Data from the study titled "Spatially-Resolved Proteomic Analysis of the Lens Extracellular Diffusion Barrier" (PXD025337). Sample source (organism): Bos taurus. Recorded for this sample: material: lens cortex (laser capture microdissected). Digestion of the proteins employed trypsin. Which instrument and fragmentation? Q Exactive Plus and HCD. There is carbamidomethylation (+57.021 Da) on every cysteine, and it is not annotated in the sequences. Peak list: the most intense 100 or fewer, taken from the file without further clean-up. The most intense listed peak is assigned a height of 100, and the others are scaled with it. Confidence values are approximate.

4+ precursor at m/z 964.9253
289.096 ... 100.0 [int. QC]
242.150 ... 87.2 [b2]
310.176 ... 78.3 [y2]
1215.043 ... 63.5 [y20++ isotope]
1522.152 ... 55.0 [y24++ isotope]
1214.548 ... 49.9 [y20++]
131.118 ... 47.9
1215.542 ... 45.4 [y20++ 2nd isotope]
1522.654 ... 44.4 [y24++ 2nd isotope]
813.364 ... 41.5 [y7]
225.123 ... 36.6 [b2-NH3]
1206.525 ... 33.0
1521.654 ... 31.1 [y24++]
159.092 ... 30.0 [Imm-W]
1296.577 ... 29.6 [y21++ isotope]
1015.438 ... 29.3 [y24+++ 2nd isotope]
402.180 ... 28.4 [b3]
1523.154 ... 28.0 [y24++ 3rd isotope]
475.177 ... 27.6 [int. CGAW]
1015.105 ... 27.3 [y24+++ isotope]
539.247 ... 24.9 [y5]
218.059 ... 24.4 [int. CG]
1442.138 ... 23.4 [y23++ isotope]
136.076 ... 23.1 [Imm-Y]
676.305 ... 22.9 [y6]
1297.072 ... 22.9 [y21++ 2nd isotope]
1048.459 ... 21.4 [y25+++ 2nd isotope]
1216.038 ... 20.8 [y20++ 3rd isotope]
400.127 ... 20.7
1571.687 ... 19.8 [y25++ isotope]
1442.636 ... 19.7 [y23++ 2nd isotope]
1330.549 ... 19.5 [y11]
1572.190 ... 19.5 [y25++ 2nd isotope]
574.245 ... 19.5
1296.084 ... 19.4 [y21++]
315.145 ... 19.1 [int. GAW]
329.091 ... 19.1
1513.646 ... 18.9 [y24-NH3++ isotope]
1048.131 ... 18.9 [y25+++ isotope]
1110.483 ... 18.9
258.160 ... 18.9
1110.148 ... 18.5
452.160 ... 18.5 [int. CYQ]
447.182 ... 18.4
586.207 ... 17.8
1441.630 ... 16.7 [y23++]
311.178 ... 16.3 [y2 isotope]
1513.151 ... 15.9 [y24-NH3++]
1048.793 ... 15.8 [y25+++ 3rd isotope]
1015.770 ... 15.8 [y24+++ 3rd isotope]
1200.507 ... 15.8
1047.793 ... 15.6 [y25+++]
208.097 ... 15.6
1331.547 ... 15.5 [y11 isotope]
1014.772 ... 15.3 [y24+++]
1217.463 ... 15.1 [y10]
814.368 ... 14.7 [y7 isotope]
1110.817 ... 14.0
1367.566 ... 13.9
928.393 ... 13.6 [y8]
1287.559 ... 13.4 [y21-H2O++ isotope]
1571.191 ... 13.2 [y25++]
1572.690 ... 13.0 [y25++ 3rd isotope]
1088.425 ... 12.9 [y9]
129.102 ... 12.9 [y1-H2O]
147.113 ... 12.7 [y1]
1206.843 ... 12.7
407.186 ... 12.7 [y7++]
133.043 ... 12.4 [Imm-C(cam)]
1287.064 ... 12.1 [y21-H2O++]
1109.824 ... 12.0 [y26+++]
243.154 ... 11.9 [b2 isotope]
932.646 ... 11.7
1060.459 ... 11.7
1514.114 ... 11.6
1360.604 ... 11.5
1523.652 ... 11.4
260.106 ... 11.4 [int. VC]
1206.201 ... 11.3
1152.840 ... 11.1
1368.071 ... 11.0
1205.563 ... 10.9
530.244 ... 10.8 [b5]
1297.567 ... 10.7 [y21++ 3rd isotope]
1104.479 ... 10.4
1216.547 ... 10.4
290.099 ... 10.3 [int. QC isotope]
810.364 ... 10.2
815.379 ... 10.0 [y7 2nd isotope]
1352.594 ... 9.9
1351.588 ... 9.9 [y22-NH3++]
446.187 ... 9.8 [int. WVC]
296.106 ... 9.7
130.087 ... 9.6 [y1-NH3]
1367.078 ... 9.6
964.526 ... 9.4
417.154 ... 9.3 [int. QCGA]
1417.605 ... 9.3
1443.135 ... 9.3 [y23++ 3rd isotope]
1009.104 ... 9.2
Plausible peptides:
- IQCGAWVCYQYPGYRGYQYILECDHHGGDYK: 0.99
Molecular formula: C173H238N46O50S3; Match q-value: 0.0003; From protein: Beta-crystallin A3 (CRYBA1, P11843); Position in protein: 163-193; Measured neutral mass: 3855.672 Da; Stretches of unproven order: I1-Q2, G4-A5, Y9-Q10, P12-I20, G27-D29